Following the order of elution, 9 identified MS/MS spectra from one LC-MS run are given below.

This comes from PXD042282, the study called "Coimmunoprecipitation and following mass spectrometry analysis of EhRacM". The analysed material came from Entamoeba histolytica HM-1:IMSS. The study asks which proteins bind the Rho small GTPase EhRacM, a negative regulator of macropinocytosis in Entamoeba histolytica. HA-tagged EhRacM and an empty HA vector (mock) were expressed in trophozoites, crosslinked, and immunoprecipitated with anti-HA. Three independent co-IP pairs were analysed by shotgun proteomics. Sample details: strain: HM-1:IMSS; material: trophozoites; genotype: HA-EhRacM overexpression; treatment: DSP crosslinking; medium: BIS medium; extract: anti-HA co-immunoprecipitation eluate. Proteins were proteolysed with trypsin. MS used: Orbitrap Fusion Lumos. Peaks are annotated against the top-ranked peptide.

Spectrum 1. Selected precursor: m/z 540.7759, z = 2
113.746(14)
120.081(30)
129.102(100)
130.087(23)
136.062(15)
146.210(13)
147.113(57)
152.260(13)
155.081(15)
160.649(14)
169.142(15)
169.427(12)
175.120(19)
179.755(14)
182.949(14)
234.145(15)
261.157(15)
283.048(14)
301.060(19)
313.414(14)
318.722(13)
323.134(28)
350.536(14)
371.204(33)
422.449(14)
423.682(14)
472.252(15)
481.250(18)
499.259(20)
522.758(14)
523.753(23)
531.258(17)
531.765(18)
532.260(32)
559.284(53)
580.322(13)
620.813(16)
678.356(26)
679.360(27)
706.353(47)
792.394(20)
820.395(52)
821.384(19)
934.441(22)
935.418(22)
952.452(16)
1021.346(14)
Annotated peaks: y_1 at 147.113, y_2 at 261.157, b_3 at 371.204, b_4 at 472.252, b_5 at 559.284, b_6 at 706.353, b_7 at 820.395, b_8 at 934.441, y_1-H2O at 129.102, y_1-NH3 at 130.087, a_6 at 678.356, prec-H2O++ at 531.765, prec-NH3++ at 532.260, immonium F at 120.081
Assignment: RVDTSFNNK
Confidence: confident
Alternatives: none close

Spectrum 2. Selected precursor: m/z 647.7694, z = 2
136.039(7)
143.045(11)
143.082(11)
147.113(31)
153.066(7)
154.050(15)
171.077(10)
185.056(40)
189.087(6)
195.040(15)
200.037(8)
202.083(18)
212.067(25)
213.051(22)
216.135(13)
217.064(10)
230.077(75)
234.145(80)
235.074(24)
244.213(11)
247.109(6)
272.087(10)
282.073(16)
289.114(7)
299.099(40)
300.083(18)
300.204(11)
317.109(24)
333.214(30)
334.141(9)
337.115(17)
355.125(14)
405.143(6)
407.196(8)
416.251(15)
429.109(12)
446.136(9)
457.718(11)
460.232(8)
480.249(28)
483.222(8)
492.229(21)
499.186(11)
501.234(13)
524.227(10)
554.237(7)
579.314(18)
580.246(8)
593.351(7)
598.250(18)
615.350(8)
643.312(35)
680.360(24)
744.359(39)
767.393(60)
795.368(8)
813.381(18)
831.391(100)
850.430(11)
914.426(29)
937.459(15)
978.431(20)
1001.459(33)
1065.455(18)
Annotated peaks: y_1 at 147.113, y_2 at 234.145, y_3 at 333.214, y_4 at 480.249, y_5 at 643.312, y_6 at 744.359, y_7 at 831.391, y_8 at 978.431, y_9 at 1065.455, b_2 at 230.077, b_3 at 317.109, y_2-H2O at 216.135, y_4-CH4SO at 416.251, y_5-CH4SO at 579.314, y_6-CH4SO at 680.360, y_7-CH4SO at 767.393, y_7-H2O at 813.381, y_7-H2O++ at 407.196, y_8-CH4SO at 914.426, y_9-CH4SO at 1001.459, y_9-H2O++ at 524.227, b_2-H2O at 212.067, b_2-NH3 at 213.051, b_3-H2O at 299.099, b_3-NH3 at 300.083, b_4-H2O at 446.136, a_2 at 202.083, a_3 at 289.114, int ST-H2O at 171.077, int ST at 189.087, int SM[Oxidation]-H2O at 217.064, int SM[Oxidation] at 235.074, int M[Oxidation]V at 247.109, int M[Oxidation]VS at 334.141, int M[Oxidation]STY at 499.186
Assignment: DNSM[Oxidation]STYM[Oxidation]VSK
Confidence: confident
Alternatives: none close

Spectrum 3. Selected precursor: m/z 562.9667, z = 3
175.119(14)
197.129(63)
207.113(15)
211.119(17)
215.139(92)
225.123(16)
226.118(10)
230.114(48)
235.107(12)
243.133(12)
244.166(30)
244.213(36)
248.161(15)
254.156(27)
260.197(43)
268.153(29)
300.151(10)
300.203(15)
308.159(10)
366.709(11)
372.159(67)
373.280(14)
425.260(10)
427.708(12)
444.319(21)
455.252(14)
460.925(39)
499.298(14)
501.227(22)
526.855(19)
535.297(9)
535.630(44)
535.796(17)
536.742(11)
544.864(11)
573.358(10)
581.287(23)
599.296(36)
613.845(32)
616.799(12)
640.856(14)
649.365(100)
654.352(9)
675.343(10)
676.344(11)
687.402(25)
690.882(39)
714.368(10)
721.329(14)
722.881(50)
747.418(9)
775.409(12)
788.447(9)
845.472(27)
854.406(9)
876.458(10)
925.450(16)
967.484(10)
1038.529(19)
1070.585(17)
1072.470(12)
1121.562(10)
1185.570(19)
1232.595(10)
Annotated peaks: y_2 at 260.197, y_3 at 373.280, y_4 at 444.319, y_5 at 573.358, y_6 at 687.402, y_7 at 788.447, y_8 at 845.472, y_10 at 1070.585, y_10++ at 535.796, y_11++ at 613.845, y_12++ at 649.365, y_13++ at 722.881, b_2 at 243.133, y_12-NH3++ at 640.856, y_13-CH4SO++ at 690.882, b_2-H2O at 225.123, b_3-H2O at 372.159, b_5-H2O at 599.296, b_5-H2O++ at 300.151, a_2 at 215.139, int PQ at 226.118
Assignment: ELM[Oxidation]ARPQGTNEALIK
Confidence: confident
Alternatives: none close

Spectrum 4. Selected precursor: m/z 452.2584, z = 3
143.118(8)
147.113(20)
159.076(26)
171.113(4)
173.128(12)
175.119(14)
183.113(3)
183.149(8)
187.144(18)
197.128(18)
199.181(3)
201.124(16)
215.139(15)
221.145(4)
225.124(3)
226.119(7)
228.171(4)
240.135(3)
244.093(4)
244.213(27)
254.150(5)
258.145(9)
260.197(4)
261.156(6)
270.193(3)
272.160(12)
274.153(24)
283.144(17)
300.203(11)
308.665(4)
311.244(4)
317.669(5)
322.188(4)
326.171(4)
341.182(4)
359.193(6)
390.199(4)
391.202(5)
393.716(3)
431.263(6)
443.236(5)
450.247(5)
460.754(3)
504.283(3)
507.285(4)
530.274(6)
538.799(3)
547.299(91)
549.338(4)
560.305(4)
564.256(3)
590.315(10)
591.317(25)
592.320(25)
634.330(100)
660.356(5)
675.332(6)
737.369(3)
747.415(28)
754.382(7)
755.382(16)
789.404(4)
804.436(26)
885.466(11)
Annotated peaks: y_1 at 147.113, y_2 at 261.156, y_4 at 431.263, y_5 at 560.305, y_6 at 675.332, y_8 at 885.466, y_8++ at 443.236, y_9++ at 507.285, b_2-H2O at 225.124, b_5-H2O at 549.338, b_10-H2O++ at 538.799, a_2 at 215.139
Assignment: EIVKPIDEGLNK
Confidence: fairly confident
Alternatives: none close
Further peaks fit a co-eluting peptide: TGLSPQFR/2 at m/z 453.25, with b_2 at 159.076, y_1 at 175.119, b_3 at 272.160, y_2 at 322.188, b_4 at 359.193, y_3 at 450.247, y_4 at 547.299, y_5 at 634.330, y_6 at 747.415, y_7 at 804.436

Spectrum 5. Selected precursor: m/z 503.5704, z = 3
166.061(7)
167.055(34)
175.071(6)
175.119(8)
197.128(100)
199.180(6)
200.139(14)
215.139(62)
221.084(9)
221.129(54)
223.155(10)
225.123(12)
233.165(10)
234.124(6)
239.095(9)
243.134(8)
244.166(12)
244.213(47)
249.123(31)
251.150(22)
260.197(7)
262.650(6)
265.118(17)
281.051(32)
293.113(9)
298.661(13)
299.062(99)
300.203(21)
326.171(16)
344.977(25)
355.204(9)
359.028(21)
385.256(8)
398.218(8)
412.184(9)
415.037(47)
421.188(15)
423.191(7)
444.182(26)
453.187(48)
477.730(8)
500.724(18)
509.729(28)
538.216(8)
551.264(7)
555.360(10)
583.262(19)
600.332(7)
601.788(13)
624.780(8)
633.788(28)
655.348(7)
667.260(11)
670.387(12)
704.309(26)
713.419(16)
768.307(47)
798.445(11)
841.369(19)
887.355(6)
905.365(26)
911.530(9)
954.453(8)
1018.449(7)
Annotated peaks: y_3 at 423.191, y_4 at 538.216, y_5 at 667.260, y_6 at 768.307, y_7 at 905.365, y_7++ at 453.187, y_8 at 1018.449, y_8++ at 509.729, y_9++ at 583.262, y_10++ at 633.788, b_2 at 243.134, y_6-CH4SO at 704.309, y_7-CH4SO at 841.369, y_7-H2O at 887.355, y_7-CH4SO++ at 421.188, y_7-H2O++ at 444.182, y_8-CH4SO at 954.453, y_8-CH4SO++ at 477.730, y_8-H2O++ at 500.724, y_9-CH4SO++ at 551.264, y_10-CH4SO++ at 601.788, y_10-H2O++ at 624.780, b_2-H2O at 225.123, b_3-H2O at 326.171, a_2 at 215.139, int FLH at 398.218
Assignment: EITFLHTEDM[Oxidation]EK
Confidence: confident
Alternatives: none close

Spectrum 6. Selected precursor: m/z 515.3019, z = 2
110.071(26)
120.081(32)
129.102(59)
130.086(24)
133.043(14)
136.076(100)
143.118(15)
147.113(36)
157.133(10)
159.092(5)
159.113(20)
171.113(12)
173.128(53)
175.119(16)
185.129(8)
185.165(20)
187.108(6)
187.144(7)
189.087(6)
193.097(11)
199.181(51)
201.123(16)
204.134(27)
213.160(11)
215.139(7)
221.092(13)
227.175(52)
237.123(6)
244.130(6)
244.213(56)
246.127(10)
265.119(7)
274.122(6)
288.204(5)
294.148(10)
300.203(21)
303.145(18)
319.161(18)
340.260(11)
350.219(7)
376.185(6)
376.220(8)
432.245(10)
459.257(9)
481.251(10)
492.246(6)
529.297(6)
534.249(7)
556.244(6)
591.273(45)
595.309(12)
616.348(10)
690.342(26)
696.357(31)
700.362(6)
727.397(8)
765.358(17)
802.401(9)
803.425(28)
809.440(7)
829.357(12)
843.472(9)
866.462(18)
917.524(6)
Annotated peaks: y_1 at 147.113, y_2 at 204.134, y_3 at 319.161, y_4 at 376.185, y_6 at 534.249, y_7 at 591.273, y_8 at 690.342, y_9 at 803.425, b_2 at 227.175, b_3 at 340.260, y_1-H2O at 129.102, y_1-NH3 at 130.086, y_2-NH3 at 187.108, a_2 at 199.181
Assignment: LLLVGGTGDGK
Confidence: confident
Alternatives: none close

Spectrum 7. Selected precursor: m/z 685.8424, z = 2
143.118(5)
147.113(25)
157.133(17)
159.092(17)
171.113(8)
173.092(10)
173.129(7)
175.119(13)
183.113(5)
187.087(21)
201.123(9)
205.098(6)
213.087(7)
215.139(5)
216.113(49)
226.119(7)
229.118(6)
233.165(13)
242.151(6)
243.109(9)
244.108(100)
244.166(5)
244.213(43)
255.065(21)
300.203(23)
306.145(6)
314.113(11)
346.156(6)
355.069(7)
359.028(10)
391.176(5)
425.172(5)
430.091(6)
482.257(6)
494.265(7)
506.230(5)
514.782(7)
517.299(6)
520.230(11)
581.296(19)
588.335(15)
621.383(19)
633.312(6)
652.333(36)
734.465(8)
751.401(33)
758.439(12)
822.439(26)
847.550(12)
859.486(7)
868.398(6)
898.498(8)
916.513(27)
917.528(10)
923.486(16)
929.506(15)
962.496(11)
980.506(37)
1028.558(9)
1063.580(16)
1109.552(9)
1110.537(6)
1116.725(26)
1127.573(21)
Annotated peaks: y_1 at 147.113, y_4 at 494.265, y_5 at 581.296, y_6 at 652.333, y_7 at 751.401, y_8 at 822.439, y_9 at 923.486, y_10 at 980.506, y_11 at 1127.573, b_2 at 244.108, b_3 at 391.176, y_5-CH4SO at 517.299, y_6-CH4SO at 588.335, y_8-CH4SO at 758.439, y_9-CH4SO at 859.486, y_10-CH4SO at 916.513, y_10-H2O at 962.496, y_11-CH4SO at 1063.580, a_2 at 216.113, int AV-CO at 143.118, int AV at 171.113, int TA at 173.092, int TV-CO at 173.129, int TV-H2O at 183.113, int TV at 201.123, int FG at 205.098, int AVA at 242.151, int FGT at 306.145, immonium W at 159.092
Assignment: GWFGTAVASM[Oxidation]TVK
Confidence: confident
Alternatives: none close

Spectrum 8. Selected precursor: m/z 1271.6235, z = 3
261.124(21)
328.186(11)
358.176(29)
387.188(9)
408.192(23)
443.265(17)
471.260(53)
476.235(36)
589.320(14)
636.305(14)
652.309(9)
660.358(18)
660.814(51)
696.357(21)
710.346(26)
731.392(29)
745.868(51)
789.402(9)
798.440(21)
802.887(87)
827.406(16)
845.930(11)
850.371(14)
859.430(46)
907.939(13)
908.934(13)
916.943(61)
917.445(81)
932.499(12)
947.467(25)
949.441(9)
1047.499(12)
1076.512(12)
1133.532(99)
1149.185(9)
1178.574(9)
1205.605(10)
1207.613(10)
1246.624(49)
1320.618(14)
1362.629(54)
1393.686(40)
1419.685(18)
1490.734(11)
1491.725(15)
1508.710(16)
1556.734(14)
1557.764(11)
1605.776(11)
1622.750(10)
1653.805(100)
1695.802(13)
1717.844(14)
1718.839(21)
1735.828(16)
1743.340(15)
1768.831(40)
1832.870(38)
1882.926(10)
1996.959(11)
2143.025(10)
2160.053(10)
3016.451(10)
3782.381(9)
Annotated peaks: y_4 at 476.235, y_5 at 589.320, y_6 at 660.358, y_7 at 731.392, y_9 at 947.467, y_10 at 1076.512, y_11 at 1133.532, y_12 at 1246.624, y_13 at 1393.686, y_15 at 1653.805, y_15++ at 827.406, y_16 at 1768.831, y_32++ at 1743.340, b_3 at 328.186, b_7 at 798.440, b_20 at 2160.053, y_3-H2O at 387.188, b_20-NH3 at 2143.025, int PPY at 358.176, int PYF at 408.192, int PPYI at 471.260
Assignment: EVVPPYIPQVHSADDVANIDPYFLGETDAAIAEEK
Confidence: fairly confident
Alternatives: none close

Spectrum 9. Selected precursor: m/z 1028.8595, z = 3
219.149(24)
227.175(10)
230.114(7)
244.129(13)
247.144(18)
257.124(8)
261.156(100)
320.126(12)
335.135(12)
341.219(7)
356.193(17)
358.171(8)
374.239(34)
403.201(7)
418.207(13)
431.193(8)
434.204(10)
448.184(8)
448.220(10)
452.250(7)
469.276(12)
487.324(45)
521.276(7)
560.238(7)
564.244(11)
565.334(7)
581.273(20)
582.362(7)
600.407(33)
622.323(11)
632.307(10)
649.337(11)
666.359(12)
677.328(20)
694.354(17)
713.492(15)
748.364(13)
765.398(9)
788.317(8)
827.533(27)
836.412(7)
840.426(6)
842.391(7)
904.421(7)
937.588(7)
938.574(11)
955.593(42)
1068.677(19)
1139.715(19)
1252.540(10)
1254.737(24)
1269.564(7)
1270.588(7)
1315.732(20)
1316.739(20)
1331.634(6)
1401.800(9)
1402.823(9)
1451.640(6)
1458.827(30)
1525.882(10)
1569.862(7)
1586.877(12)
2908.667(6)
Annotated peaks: y_2 at 261.156, y_3 at 374.239, y_4 at 487.324, y_5 at 600.407, y_6 at 713.492, y_7 at 827.533, y_8 at 955.593, y_9 at 1068.677, y_10 at 1139.715, y_11 at 1254.737, y_12 at 1401.800, y_13 at 1458.827, y_14 at 1586.877, b_2 at 247.144, b_4 at 418.207, b_5 at 581.273, b_6 at 694.354, b_7 at 765.398, b_12 at 1269.564, y_2-NH3 at 244.129, y_8-NH3 at 938.574, y_14-NH3 at 1569.862, b_5-NH3 at 564.244, b_6-NH3 at 677.328, b_7-NH3 at 748.364, b_12-NH3 at 1252.540, a_2 at 219.149, a_6 at 666.359, int IL at 227.175, int TQ at 230.114, int QQ at 257.124, int GFD at 320.126, int GNY at 335.135, int NIL at 341.219, int IQN at 356.193, int TQQ at 358.171, int VGNY at 434.204, int QGFD at 448.184, int GNYI at 448.220, int IQNI at 469.276
Assignment: FVGNYIASSSNETQQGFDAIQNILLINK
Confidence: confident
Alternatives: none close